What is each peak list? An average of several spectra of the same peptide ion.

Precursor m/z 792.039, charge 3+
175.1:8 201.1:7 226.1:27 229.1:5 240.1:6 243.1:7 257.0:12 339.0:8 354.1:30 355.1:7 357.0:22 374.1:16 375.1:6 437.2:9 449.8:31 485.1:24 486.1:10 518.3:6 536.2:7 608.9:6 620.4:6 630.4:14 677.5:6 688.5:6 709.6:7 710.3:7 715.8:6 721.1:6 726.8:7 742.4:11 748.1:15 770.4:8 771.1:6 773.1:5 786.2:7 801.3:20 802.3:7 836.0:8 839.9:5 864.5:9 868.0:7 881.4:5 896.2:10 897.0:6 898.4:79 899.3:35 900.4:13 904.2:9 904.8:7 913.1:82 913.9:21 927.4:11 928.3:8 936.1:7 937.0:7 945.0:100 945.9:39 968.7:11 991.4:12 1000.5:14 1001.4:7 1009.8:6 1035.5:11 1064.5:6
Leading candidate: MPQQPGGPQVN[Deamidated]GM[Oxidation]HPPSTAGVNR (confidence 50%) or MPQQPGGPQ[Deamidated]VNGM[Oxidation]HPPSTAGVNR (confidence 45%) or MPQQ[Deamidated]PGGPQVNGM[Oxidation]HPPSTAGVNR (confidence 5%)
The doubt is over which residue is modified.
Annotated peaks, assuming the first:
175.1 8 y1
201.1 7 a2
226.1 27 ?
229.1 5 b2
240.1 6 ?
243.1 7 ?
257.0 12 ?
339.0 8 b3-18
354.1 30 ?
355.1 7 ?
357.0 22 b3
374.1 16 ?
375.1 6 ?
437.2 9 ?
449.8 31 y9^2+
485.1 24 b4
486.1 10 b4 M+1
518.3 6 y10^2+
536.2 7 ?
608.9 6 ?
620.4 6 y12^2+
630.4 14 ?
677.5 6 ?
688.5 6 ?
709.6 7 ?
710.3 7 ?
715.8 6 ?
721.1 6 ?
726.8 7 ?
742.4 11 ?
748.1 15 ?
770.4 8 ?
771.1 6 ?
773.1 5 ?
786.2 7 ?
801.3 20 y8
802.3 7 y8 M+1
836.0 8 b16^2+
839.9 5 y16^2+
864.5 9 ?
868.0 7 ?
881.4 5 y9-17
896.2 10 ?
897.0 6 ?
898.4 79 y9
899.3 35 y9 M+1
900.4 13 ?
904.2 9 ?
904.8 7 ?
913.1 82 ?
913.9 21 ?
927.4 11 ?
928.3 8 ?
936.1 7 ?
937.0 7 ?
945.0 100 ?
945.9 39 ?
968.7 11 ?
991.4 12 ?
1000.5 14 y20-18^2+
1001.4 7 ?
1009.8 6 ?
1035.5 11 y10
1064.5 6 ?

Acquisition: Sampled organism(s): Zea mays. Fragmented using HCD. Expect fragment mass errors of up to 0.5 m/z.